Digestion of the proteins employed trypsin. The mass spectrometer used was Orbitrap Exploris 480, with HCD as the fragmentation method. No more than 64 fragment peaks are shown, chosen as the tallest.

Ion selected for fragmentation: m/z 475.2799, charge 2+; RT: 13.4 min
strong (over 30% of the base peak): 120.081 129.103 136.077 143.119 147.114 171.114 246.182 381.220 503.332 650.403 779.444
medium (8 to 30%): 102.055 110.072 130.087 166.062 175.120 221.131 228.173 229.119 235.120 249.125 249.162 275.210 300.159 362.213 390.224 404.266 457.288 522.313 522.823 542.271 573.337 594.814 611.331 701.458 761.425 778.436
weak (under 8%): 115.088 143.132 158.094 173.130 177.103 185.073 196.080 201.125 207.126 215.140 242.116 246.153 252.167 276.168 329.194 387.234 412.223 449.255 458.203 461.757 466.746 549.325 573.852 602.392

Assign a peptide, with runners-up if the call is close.
GLEFVTRK, high, 95%

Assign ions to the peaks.
- immonium E, 102.06
- immonium F, 120.08
- y1-H2O, 129.10
- y1-NH3, 130.09
- a2, 143.12
- y1, 147.11
- b2, 171.11
- internal-VT-CO, 173.13
- internal-VT, 201.13
- y4^2, 252.17
- b3, 300.16
- y6-H2O^2, 381.22
- y3-NH3, 387.23
- y6^2, 390.22
- y3, 404.27
- y4, 503.33
- y5, 650.40
- y6, 779.44